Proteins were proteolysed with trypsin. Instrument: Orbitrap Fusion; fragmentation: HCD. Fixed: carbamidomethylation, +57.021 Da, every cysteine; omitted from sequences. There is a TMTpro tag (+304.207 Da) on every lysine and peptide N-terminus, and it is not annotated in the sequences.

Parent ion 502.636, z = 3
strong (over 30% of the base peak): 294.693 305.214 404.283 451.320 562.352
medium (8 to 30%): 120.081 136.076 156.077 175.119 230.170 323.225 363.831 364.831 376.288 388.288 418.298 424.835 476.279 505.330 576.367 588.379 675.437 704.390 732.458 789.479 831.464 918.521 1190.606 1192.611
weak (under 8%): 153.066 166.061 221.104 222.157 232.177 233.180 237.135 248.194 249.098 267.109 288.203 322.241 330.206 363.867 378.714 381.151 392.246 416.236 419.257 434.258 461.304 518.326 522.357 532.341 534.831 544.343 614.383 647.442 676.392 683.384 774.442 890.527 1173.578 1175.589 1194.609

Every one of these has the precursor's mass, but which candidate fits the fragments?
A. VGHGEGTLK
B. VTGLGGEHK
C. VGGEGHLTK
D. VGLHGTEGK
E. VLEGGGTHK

Answer B: VTGLGGEHK.

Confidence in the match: 99%
Peaks accounted for: internal EH-18 (249.10), internal EH (267.11), y2^2 (294.69), cleaved tag (305.21), a1 (376.29), internal GGEH (381.15), b1 (404.28), y5^2 (416.24), y1 (451.32), b2 (505.33), b3-18 (544.34), b3 (562.35), y2 (588.38), a4 (647.44), b4 (675.44), b5 (732.46), y4 (774.44), b6 (789.48), y5 (831.46), a7 (890.53), b7 (918.52)